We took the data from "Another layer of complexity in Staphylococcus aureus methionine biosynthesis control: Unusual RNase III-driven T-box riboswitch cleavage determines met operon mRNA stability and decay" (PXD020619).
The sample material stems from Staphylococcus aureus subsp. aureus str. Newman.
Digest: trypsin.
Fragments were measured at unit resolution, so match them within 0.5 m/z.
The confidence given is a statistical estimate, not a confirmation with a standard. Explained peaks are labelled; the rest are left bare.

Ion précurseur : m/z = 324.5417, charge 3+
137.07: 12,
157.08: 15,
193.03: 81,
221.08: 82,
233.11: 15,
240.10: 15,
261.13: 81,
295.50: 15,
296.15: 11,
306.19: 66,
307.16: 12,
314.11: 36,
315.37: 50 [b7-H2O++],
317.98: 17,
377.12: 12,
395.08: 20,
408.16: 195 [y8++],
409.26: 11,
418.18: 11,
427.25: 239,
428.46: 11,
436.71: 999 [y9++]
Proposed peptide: VGGR(+10)LPGGIK(+8) (0.99)
Theoretical neutral mass: 970.6043 Da
Bond coverage: 2 of 9
Measured neutral mass: 970.603 Da
Order taken from the database: G3-K10